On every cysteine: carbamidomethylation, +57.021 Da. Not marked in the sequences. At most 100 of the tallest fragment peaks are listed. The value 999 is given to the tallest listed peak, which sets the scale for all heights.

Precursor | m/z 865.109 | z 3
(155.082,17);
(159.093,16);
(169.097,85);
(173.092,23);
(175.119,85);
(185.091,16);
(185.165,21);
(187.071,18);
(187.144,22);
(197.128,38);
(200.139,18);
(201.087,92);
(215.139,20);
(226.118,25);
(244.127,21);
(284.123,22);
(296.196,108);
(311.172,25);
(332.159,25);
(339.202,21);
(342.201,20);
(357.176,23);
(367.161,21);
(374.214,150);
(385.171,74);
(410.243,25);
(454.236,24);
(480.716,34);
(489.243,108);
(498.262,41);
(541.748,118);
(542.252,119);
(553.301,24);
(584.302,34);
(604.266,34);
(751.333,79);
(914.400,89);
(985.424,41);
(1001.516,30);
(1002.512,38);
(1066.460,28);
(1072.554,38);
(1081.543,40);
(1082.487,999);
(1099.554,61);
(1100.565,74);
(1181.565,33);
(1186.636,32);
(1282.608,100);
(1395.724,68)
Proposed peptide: AETTLGGELVGAVITVPAYFDDAQR (confidence 99%)
Modifications: none | Share of listed intensity explained: 81% | From protein: Chaperone protein HscA homolog (hscA, Q51382) | Location: 141-165 | Neutral mass: 2592.305 Da | Residues whose order the peaks leave open: A1-E2, T3-A12, V13-I14, A23-Q24
Peak annotations: 169.097 PA internal | 173.092 a2 | 175.119 y1 | 187.071 GE internal | 187.144 TL-CO internal | 197.128 VP internal | 201.087 b2 | 215.139 TL internal | 284.123 b3-H2O | 332.159 PAY internal | 342.201 ELV internal | 357.176 LGGE internal | 367.161 y6-H2O^2+ | 374.214 y3 | 385.171 b4-H2O | 489.243 y4 | 498.262 b5-H2O | 541.748 y9^2+ | 542.252 y9^2+ iso1 | 604.266 y5 | 751.333 y6 | 914.400 y7 | 985.424 y8 | 1002.512 y19-NH3^2+ | 1081.543 b12-H2O | 1082.487 y9 | 1099.554 b12 | 1100.565 b12 iso1 | 1181.565 y10 | 1282.608 y11

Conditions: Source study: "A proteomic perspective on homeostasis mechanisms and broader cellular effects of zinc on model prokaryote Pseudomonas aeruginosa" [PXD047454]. The origin of the sample is Pseudomonas aeruginosa PAO1. Recorded for this sample: material: cells; medium: M9 minimal medium; time: 16 h (mid-log phase). Protein digestion was performed with trypsin. Tandem mass spectra were obtained on Q Exactive.